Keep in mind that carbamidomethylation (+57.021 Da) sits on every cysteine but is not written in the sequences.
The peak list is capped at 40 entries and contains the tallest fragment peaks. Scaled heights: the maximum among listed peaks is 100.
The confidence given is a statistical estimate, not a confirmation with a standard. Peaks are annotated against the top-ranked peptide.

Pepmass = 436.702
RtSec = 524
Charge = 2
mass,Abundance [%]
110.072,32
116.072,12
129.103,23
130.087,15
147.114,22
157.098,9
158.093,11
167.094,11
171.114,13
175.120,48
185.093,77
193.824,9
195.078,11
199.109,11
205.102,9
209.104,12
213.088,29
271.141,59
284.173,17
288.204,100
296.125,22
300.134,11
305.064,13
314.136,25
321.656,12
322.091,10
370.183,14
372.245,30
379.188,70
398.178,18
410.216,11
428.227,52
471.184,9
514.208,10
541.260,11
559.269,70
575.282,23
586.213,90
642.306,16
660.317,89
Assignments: y1 (147.114) | y2 (284.173) | y4 (428.227) | y5 (559.269) | y6 (660.317) | y7++ (379.188) | b2 (213.088) | b3 (314.136) | y1-H2O (129.103) | y1-NH3 (130.087) | y4-H2O (410.216) | y5-H2O (541.260) | y6-H2O (642.306) | y6-H2O++ (321.656) | y7-H2O++ (370.183) | b2-H2O (195.078) | b3-H2O (296.125) | a2 (185.093) | internal PT-CO (171.114) | internal PT (199.109) | H immonium (110.072)
Shortlist:
1. DPTMGSHK (prob. 99%)
Formula: C35H57N11O13S; Explained intensity: 57%; Protein match: Neurobeachin-like protein 2 (NBEAL2, Q6ZNJ1); Protein's organism: Homo sapiens

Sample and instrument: Organism: Homo sapiens. Sample conditions: material: saliva; clinical group: healthy. Digestion enzyme: trypsin. Peptides were fragmented with HCD.